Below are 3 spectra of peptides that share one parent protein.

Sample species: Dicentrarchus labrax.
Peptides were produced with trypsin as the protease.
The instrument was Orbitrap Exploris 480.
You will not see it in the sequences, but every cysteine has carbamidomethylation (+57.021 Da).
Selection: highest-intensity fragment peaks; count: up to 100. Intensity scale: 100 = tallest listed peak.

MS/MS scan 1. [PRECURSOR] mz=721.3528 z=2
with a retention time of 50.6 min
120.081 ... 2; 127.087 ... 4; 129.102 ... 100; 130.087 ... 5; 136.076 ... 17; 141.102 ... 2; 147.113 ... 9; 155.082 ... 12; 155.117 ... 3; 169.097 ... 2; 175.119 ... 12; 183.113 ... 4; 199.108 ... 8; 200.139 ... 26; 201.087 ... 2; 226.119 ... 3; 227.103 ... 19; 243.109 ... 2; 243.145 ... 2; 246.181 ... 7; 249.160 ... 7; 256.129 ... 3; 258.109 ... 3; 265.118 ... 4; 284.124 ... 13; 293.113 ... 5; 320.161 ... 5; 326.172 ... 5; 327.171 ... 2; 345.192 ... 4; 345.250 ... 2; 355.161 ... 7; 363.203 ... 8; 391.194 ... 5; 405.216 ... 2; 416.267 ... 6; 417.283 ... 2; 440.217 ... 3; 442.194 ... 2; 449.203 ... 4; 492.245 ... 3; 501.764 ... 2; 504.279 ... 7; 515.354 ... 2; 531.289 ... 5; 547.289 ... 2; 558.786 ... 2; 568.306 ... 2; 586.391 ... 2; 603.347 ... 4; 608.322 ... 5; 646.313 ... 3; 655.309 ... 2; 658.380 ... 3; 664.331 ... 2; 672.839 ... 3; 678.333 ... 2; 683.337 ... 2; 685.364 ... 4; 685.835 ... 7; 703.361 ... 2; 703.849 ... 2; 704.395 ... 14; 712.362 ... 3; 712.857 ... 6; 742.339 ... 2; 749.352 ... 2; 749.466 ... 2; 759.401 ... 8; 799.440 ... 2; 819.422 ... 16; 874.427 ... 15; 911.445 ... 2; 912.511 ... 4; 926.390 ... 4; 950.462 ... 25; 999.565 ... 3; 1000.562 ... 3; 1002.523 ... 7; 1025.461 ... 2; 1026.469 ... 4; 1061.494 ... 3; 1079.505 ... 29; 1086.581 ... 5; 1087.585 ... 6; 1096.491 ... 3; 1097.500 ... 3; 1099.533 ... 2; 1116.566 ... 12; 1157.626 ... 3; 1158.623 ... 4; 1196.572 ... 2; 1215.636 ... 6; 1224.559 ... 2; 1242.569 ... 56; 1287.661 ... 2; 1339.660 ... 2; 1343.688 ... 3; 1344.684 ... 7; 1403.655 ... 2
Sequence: AKYEMDTVLSER
Match probability: 99%
Next best: -
Explained peaks: 136.076 immonium Y, 175.119 y1, 183.113 b2-NH3, 200.139 b2, 345.192 b3-H2O, 363.203 b3, 391.194 y3, 492.245 b4, 504.279 y4, 603.347 y5, 685.835 y11(2+), 704.395 y6, 819.422 y7, 950.462 y8, 1061.494 y9-H2O, 1079.505 y9, 1224.559 y10-H2O, 1242.569 y10

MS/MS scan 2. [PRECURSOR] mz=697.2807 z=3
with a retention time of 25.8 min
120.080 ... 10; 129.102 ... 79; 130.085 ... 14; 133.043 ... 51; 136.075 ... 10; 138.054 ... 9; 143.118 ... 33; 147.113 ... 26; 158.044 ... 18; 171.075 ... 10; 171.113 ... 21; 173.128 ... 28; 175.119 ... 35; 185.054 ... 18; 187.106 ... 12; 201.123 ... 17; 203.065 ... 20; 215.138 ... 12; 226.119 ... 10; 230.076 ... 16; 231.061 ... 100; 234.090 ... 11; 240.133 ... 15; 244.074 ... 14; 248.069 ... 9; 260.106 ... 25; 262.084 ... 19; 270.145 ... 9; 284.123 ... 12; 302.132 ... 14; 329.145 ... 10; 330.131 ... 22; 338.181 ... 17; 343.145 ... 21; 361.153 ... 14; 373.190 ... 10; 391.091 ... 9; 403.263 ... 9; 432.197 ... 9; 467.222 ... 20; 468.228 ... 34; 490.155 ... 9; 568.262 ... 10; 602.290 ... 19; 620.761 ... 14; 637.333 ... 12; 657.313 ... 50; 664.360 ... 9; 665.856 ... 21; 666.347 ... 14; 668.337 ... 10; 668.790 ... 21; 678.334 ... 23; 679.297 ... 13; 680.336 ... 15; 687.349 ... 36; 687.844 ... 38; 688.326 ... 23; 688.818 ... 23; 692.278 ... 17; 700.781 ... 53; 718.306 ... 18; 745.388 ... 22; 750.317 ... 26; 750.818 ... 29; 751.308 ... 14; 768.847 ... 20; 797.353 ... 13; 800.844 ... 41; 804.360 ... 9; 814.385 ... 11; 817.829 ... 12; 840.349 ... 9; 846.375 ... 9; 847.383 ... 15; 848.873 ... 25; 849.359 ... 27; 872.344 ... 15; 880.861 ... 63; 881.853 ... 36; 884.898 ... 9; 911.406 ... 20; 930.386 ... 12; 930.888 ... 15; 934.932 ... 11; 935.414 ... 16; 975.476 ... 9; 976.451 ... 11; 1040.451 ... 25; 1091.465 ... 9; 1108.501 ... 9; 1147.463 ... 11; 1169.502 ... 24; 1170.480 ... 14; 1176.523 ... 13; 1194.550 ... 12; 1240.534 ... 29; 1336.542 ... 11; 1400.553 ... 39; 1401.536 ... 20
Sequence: N(+0.98)DVCTVCAEENCSM(+15.99)QKK
Match probability: 95%
Next best: -
Explained peaks: 129.102 y1-H2O, 130.085 y1-NH3, 133.043 immonium C(cam), 147.113 y1, 203.065 a2, 231.061 b2, 302.132 a3, 330.131 b3, 343.145 int(VCT-H2O), 361.153 int(VCT), 403.263 y3, 490.155 b4, 620.761 y10(2+), 637.333 y5, 692.278 y11-NH3(2+), 700.781 y11(2+), 750.317 y12(2+), 750.818 y12(2+)+i, 768.847 y13-CH4SO(2+), 797.353 y6, 800.844 y13(2+), 872.344 y14-NH3(2+), 880.861 y14(2+), 911.406 y7, 930.386 y15(2+), 930.888 y15(2+)+i, 976.451 y8-CH4SO, 1040.451 y8, 1169.502 y9, 1176.523 y10-CH4SO, 1240.534 y10, 1400.553 y11

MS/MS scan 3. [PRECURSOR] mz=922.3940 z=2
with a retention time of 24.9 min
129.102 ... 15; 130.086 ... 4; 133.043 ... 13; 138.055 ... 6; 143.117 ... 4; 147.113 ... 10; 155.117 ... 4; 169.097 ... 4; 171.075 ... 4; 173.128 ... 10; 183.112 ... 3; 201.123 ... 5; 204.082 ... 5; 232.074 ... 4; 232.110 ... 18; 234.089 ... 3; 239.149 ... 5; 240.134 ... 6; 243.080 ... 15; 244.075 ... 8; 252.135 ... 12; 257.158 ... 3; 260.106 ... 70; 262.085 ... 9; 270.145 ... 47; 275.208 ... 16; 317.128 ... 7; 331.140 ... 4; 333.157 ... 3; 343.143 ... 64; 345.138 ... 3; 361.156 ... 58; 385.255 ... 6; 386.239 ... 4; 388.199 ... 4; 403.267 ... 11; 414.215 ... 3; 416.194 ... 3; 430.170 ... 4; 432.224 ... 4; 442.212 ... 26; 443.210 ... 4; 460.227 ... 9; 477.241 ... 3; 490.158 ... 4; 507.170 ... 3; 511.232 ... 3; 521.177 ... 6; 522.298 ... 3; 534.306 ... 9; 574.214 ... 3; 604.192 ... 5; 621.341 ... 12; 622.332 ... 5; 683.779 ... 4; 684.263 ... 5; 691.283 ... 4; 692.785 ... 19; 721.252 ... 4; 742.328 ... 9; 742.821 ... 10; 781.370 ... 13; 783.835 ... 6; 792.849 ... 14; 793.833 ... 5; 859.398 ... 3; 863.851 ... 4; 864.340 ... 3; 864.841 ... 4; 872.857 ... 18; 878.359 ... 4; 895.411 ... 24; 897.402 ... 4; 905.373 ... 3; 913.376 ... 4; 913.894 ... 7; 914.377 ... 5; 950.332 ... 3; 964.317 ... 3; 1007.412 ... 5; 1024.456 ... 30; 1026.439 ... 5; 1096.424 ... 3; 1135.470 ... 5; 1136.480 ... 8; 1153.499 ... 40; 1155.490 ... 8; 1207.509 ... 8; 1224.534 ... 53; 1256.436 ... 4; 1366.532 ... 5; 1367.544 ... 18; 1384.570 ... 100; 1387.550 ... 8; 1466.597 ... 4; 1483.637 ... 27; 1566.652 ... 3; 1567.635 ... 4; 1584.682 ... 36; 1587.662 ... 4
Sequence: VCTVCAEENCSMQKK
Match probability: 99%
Next best: -
Explained peaks: 129.102 y1-H2O, 130.086 y1-NH3, 133.043 immonium C(cam), 147.113 y1, 173.128 int(TV-CO), 183.112 int(TV-H2O), 201.123 int(TV), 204.082 int(CA-CO), 232.074 int(CA), 232.110 a2, 234.089 int(CT-CO), 244.075 int(CT-H2O), 260.106 b2, 262.085 int(CT), 275.208 y2, 333.157 a3, 343.143 b3-H2O, 361.156 b3, 385.255 y3-H2O, 386.239 y3-NH3, 388.199 int(MQK), 403.267 y3, 442.212 b4-H2O, 460.227 b4, 490.158 int(CAEE), 507.170 int(CSMQ), 534.306 y4, 621.341 y5, 683.779 y11-H2O(2+), 691.283 b6, 692.785 y11(2+), 742.328 y12(2+), 781.370 y6, 783.835 y13-H2O(2+), 792.849 y13(2+), 863.851 y14-H2O(2+), 864.340 y14-NH3(2+), 864.841 y14-NH3(2+)+i, 872.857 y14(2+), 895.411 y7, 1024.456 y8, 1136.480 y9-NH3, 1153.499 y9, 1207.509 y10-NH3, 1224.534 y10, 1367.544 y11-NH3, 1384.570 y11, 1466.597 y12-NH3, 1483.637 y12, 1584.682 y13

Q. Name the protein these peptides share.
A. NTR domain-containing protein (A0A8C4F0G1).

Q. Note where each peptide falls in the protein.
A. AKYEMDTVLSER (229-240), NDVCTVCAEENCSMQKK (306-322), VCTVCAEENCSMQKK (308-322).

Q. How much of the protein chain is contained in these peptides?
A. 29 out of 425 residues (7%).